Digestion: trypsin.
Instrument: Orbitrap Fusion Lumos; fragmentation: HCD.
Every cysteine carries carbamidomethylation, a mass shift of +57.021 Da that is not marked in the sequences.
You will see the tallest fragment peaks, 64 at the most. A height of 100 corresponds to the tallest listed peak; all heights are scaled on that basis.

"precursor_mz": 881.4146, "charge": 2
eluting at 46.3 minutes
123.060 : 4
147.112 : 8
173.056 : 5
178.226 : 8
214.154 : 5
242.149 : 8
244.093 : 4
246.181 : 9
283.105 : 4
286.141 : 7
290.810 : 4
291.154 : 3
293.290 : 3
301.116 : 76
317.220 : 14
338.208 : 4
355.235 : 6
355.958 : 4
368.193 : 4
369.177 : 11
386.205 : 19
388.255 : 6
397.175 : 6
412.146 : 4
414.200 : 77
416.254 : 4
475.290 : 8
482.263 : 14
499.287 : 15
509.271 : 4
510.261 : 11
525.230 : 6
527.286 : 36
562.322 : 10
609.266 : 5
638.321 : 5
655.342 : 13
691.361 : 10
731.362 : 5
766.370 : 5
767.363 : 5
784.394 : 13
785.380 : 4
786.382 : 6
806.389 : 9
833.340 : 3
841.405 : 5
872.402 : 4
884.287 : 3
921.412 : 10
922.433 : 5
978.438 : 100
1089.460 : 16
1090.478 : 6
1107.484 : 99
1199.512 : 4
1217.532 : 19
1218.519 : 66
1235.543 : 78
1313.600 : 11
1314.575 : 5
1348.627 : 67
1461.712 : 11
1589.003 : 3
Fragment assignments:
- 147.112: y1 +K
- 246.181: y2 +V
- 317.220: y3 +A
- 388.255: y4 +A
- 475.290: y5 +S
- 562.322: y6 +S
- 691.361: y7 +E
- 806.389: y8 +D
- 921.412: y9 +D
- 978.438: y10 +G
- 1107.484: y11 +E
- 1235.543: y12 +Q
- 1348.627: y13 +L
- 1461.712: y14 +L
- 731.362: y14^2+
- 173.056: b2 +GD
- 301.116: b3 +Q
- 414.200: b4 +L
- 527.286: b5 +L
- 655.342: b6 +Q
- 784.394: b7 +E
- 841.405: b8 +G
- 1089.460: y11-H2O
- 1217.532: y12-H2O
- 1218.519: y12-NH3
- 609.266: y12-H2O^2+
- 786.382: y15-H2O^2+
- 283.105: b3-H2O
- 397.175: b4-NH3
- 509.271: b5-H2O
- 510.261: b5-NH3
- 638.321: b6-NH3
- 766.370: b7-H2O
- 767.363: b7-NH3
- 386.205: a4
- 499.287: a5
- 872.402: precursor-H2O^2+
- 214.154: internal-QL-CO
- 242.149: internal-QL
- 244.093: internal-DQ
- 355.235: internal-QLL
Possible sequences:
1. GDQLLQEGDDESSAAVK (prob. 0.99)
Modifications: none
Molecular formula: C71H116N20O32
Monoisotopic mass: 1760.8065 Da
Mass error: +4.6 ppm
Share of listed intensity explained: 88%
Bonds covered: 15 of 16
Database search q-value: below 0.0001
Precursor neutral mass: 1760.815 Da
Order not fixed by the main ion series: G1-D2